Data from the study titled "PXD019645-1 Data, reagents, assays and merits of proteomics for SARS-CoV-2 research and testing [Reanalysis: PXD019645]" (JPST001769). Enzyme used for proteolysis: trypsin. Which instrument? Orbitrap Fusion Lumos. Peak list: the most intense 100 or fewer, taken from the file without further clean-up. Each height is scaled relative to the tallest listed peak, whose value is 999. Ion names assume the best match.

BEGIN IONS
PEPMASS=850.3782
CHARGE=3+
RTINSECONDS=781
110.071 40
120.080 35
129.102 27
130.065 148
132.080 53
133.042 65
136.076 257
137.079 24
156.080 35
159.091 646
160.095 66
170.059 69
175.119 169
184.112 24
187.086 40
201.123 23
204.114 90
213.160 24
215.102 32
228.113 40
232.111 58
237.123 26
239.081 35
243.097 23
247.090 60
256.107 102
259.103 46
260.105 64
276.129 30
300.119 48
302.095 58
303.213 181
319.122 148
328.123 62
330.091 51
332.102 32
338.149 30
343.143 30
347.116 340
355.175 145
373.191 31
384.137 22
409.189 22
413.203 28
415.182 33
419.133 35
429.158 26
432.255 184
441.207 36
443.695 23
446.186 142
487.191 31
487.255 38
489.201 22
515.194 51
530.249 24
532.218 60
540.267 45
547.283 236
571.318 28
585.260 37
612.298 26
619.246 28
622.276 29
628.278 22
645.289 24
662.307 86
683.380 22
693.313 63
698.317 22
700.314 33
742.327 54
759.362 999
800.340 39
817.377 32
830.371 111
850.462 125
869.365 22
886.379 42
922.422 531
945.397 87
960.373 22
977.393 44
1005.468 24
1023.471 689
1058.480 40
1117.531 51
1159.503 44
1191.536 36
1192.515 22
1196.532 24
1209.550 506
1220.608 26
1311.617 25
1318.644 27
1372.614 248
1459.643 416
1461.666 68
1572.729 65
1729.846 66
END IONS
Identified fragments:
759.36: y6
1023.47: y8
159.09: immonium W
922.42: y7
1209.55: y9
1459.64: y11
347.12: b2
136.08: immonium Y
1372.61: y10
547.28: y4
432.26: y3
303.21: y2
175.12: y1
319.12: a2
446.19: b3
662.31: y5
160.10: immonium W M+1
133.04: immonium C(cam)
1572.73: y12
260.11: int C(cam)V
232.11: int C(cam)V-CO
259.10: int SGN
977.39: b8
1159.50: b10-H2O
800.34: b7-NH3
1191.54: y9-H2O
419.13: int SGNC(cam)
332.10: int GNC(cam)
373.19: int C(cam)VL
213.16: int VL
1005.47: y8-H2O
137.08: immonium Y M+1
201.12: int LS
960.37: b8-NH3
1192.52: y9-NH3
Best match: WC(cam)VLSGNC(cam)ISYWTYPDDEKR
P(correct): 0.99
Mods: carbamidomethylation on C2 and carbamidomethylation on C8; Formula: C113H161N29O35S2; Calculated mass: 2548.1151 Da; Mass error: -0.9 ppm; Matched intensity: 69%; Bond coverage: 14 of 19; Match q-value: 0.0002; Measured neutral mass: 2548.113 Da